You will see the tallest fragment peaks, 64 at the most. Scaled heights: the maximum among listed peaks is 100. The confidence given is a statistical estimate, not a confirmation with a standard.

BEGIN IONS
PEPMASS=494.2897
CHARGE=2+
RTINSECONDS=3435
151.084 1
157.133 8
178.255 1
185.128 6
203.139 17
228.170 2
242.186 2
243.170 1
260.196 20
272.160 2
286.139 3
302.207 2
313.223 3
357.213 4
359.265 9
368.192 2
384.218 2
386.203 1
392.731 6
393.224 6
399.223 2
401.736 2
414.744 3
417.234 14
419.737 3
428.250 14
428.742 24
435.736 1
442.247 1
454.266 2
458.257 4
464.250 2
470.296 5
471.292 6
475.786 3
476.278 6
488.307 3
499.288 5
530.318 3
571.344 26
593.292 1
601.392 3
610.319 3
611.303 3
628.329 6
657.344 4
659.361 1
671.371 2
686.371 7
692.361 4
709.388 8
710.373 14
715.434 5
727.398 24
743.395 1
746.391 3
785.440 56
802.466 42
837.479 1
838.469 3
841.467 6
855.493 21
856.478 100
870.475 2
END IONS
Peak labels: 203.139 -> y2+ +AL, 302.207 -> y3+ +V, 417.234 -> y4+ +D, 530.318 -> y5+ +I, 659.361 -> y6+ +E, 746.391 -> y7+ +S, 242.186 -> b2+ +KL, 458.257 -> b4+ +SE, 571.344 -> b5+ +I, 686.371 -> b6+ +D, 785.440 -> b7+ +V, 393.224 -> b7++, 856.478 -> b8+ +A, 428.742 -> b8++, 399.223 -> y4-H2O+, 841.467 -> y8-H2O+, 384.218 -> b7-H2O++, 838.469 -> b8-H2O+, 419.737 -> b8-H2O++, 286.139 -> internal-DVA
Sequence: KLSEIDVAL
Reliability: confident
Also possible: nothing close
Modifications: none; Monoisotopic mass: 986.5648 Da; Precursor error: +0.0 ppm; Cleavages seen: 7 of 8; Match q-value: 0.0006; From protein: EF-hand domain-containing protein D1 (EFHD1, Q9BUP0); Location: 174-182
Likely co-fragmented peptide: ALSNLEVKL/2 at m/z 493.80, with 185.128 -> b2+, 260.196 -> y2+, 272.160 -> b3+, 359.265 -> y3+, 386.203 -> b4+, 488.307 -> y4+, 499.288 -> b5+, 601.392 -> y5+, 628.329 -> b6+, 715.434 -> y6+, 727.398 -> b7+, 802.466 -> y7+, 855.493 -> b8+

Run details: Origin (species): Homo sapiens. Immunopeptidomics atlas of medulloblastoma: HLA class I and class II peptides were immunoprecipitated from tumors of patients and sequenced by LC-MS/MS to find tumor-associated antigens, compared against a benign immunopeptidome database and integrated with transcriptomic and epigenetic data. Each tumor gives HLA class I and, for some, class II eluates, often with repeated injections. The peptides went into the measurement without being digested by a protease. Peptides were fragmented with CID and the spectra were recorded on Orbitrap Fusion Lumos.